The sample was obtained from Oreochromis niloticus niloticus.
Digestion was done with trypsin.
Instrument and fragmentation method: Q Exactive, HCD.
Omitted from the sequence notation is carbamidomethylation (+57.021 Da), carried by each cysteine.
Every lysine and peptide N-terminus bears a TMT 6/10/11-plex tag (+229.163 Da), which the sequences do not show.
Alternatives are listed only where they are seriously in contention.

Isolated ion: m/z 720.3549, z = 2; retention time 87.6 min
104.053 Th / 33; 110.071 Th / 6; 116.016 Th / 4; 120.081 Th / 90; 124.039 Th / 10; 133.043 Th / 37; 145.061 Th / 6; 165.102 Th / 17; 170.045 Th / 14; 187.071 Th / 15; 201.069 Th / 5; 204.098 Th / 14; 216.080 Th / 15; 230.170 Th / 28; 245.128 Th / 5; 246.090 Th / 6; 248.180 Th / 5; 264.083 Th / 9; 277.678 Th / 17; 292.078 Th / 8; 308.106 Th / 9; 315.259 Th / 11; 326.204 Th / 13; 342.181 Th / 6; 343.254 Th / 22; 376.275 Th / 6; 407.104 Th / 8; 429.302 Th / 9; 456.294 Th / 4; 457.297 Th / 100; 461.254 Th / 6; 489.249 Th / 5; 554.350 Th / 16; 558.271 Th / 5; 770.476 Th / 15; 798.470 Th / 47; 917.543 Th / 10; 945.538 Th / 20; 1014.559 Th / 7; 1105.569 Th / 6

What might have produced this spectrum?
LNPPFFCMNA (high, 99%)

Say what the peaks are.
457.297 [b(2)]; 120.081 [immonium F]; 798.470 [b(5)]; 133.043 [immonium C(cam)]; 104.053 [immonium M]; 230.170 [tag ion]; 343.254 [b(1)]; 945.538 [b(6)]; 554.350 [b(3)]; 770.476 [a(5)]; 187.071 [y(2)-NH3]; 204.098 [y(2)]; 315.259 [a(1)]; 917.543 [a(6)]; 264.083 [internal-CM-CO]; 429.302 [a(2)]; 308.106 [internal-FC]; 292.078 [internal-CM]; 246.090 [internal-MN]; 1105.569 [b(7)]; 342.181 [internal-PPF]; 489.249 [internal-PPFF]; 245.128 [internal-PF]

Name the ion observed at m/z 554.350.
m/z 554.350, ion b(3), the first 3 residues (LNP), charge 1+.